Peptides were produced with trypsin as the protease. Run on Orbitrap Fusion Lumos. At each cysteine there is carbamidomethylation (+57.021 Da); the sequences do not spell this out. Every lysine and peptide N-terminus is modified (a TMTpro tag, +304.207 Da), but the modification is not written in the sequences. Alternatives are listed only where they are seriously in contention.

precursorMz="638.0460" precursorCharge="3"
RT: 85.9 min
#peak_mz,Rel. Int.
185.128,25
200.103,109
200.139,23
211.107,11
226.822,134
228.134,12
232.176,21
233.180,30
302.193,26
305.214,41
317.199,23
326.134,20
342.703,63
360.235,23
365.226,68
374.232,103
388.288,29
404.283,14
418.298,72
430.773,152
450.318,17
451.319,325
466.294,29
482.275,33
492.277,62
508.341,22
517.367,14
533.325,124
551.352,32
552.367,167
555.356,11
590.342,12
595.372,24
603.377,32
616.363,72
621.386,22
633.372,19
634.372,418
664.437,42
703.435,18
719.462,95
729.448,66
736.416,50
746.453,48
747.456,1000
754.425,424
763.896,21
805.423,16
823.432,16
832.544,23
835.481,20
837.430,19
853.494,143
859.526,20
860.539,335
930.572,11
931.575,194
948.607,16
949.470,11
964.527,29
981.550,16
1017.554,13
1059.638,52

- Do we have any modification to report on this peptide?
  Negative.

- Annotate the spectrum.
  int. LA 185.128
int. AQ 200.103
int. QV-CO 200.139
int. QV 228.134
intact tag 305.214
b1 418.298
y1 451.319
y6-H2O 2+ 482.275
b2 533.325
y2 552.367
b3-H2O 616.363
y3-H2O 621.386
b3 634.372
a4 719.462
b4-H2O 729.448
y4-H2O 736.416
b4 747.456
y4 754.425
a5 832.544
y5-H2O 835.481
y5 853.494
b5 860.539
b6 931.575
y6-NH3 964.527
y6 981.550
b7 1059.638

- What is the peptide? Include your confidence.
  LDTLLAQVDSTK [99%]